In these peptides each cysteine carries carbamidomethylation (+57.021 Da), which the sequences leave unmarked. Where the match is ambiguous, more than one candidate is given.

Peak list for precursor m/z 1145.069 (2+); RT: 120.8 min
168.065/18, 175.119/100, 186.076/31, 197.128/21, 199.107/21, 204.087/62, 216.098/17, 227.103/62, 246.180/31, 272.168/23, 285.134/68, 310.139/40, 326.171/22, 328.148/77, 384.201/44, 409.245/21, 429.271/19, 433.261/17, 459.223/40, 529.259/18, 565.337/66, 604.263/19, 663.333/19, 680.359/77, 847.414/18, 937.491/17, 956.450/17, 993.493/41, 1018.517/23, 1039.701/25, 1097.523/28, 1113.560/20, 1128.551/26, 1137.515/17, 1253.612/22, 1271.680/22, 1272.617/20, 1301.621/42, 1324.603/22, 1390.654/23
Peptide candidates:
- VPETFETALNSYKEN[Deamidated]GVYVK, probability 0.90
Modifications: deamidation on N15 | Backbone bonds with an ion: 8 of 19 | Source protein: Lupus la ribonucleoprotein, putative (C4QIH2) | Position in protein: 89-108 | Species: Schistosoma mansoni | Observed mass: 2288.123 Da
Fragment annotation:
m/z 197.128: b2
m/z 246.180: y2
m/z 310.139: PET-H2O internal
m/z 326.171: b3
m/z 328.148: PET internal
m/z 409.245: y3
m/z 565.337: y5
m/z 604.263: PETFE internal
m/z 663.333: y6-NH3
m/z 680.359: y6
m/z 937.491: y8
m/z 1301.621: y11

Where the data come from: Source organism: Schistosoma mansoni. Conditions of this sample: material: male head; time: adult, 45 days after mouse infection; sex: male. Proteins were subjected to digestion with trypsin.